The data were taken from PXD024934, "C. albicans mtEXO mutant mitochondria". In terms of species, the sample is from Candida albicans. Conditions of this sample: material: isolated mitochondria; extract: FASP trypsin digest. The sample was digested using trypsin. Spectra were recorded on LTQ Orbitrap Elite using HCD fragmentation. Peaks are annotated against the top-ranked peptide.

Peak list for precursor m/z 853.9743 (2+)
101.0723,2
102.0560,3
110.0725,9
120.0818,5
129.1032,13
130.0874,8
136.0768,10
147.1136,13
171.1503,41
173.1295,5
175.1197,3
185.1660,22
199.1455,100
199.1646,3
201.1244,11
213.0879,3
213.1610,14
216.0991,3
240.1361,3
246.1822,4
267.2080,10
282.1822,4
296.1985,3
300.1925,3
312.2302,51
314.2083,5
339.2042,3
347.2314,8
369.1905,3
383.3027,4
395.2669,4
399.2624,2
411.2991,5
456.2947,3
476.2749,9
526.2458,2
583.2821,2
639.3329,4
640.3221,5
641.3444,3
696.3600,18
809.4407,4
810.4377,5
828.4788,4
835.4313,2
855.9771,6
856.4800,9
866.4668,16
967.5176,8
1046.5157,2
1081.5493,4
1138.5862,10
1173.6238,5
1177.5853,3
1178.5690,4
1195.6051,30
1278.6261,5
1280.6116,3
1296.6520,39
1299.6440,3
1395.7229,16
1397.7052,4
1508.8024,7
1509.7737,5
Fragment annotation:
102.0560 → immonium E
129.1032 → y1-H2O
130.0874 → y1-NH3
136.0768 → immonium Y
147.1136 → y1
171.1503 → a2
173.1295 → internal VT-CO
185.1660 → internal VI-CO
199.1455 → b2
201.1244 → internal VT
213.1610 → internal VI
216.0991 → internal NT
246.1822 → y2
296.1985 → internal IVT-H2O
312.2302 → b3
314.2083 → internal IVT
347.2314 → y3
383.3027 → a4
411.2991 → b4
476.2749 → y4
639.3329 → y5
640.3221 → y13-NH3^2
696.3600 → y6
809.4407 → y7
866.4668 → y8
967.5176 → y9
1081.5493 → y10
1138.5862 → y11
1177.5853 → y12-H2O
1178.5690 → y12-NH3
1195.6051 → y12
1296.6520 → y13
1395.7229 → y14
1508.8024 → y15
Suggested sequence: VVIVTGGNTGLGYETVK (very strong)
Modifications: none
Calculated monoisotopic mass: 1705.9251 Da
Matched intensity: 80%
Protein's organism: Candida albicans
Precursor neutral mass: 1705.934 Da